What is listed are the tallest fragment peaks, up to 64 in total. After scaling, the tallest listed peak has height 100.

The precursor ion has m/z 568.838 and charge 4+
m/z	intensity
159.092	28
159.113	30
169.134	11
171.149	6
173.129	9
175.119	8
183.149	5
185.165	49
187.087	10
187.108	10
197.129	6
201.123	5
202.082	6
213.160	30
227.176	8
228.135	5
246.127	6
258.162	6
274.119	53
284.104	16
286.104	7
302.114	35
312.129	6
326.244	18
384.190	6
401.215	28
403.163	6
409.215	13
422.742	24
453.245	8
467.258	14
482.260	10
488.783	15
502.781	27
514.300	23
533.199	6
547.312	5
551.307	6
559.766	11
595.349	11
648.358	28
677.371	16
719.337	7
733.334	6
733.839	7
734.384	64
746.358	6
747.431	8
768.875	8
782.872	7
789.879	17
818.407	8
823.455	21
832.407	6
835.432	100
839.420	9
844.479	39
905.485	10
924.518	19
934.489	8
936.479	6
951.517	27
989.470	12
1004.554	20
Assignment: VLLVPLSNHKDLVPVTTEVAK
Confidence: 90%
Modified residues: none
Molecular formula: C104H178N26O30
Share of listed intensity explained: 26%
Species: Saccharomyces cerevisiae
Neutral mass: 2271.323 Da
Stretches of unproven order: V1-L2, P5-V13, T17-E18, V19-K21
Ion assignments:
159.092	28	?
159.113	30	y3++
169.134	11	?
171.149	6	?
173.129	9	?
175.119	8	?
183.149	5	?
185.165	49	a2
187.087	10	?
187.108	10	?
197.129	6	?
201.123	5	y2-NH3
202.082	6	?
213.160	30	b2
227.176	8	?
228.135	5	?
246.127	6	?
258.162	6	?
274.119	53	?
284.104	16	?
286.104	7	?
302.114	35	?
312.129	6	?
326.244	18	b3
384.190	6	?
401.215	28	?
403.163	6	?
409.215	13	?
422.742	24	y8++
453.245	8	?
467.258	14	?
482.260	10	?
488.783	15	?
502.781	27	?
514.300	23	?
533.199	6	?
547.312	5	y5
551.307	6	?
559.766	11	?
595.349	11	?
648.358	28	y6
677.371	16	PLSNHK internal
719.337	7	?
733.334	6	?
733.839	7	?
734.384	64	?
746.358	6	?
747.431	8	y7
768.875	8	?
782.872	7	?
789.879	17	?
818.407	8	?
823.455	21	?
832.407	6	?
835.432	100	?
839.420	9	?
844.479	39	y8
905.485	10	?
924.518	19	y17++
934.489	8	?
936.479	6	?
951.517	27	?
989.470	12	?
1004.554	20	?

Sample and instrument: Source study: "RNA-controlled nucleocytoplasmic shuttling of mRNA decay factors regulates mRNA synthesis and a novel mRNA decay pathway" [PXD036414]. Taxonomy: Saccharomyces cerevisiae. Sample details: treatment: anti-FLAG pull-down (bait Xrn1-FLAG); extract: SDS-PAGE in-gel tryptic digest. The sample was digested using trypsin. Acquisition: HCD on Q Exactive.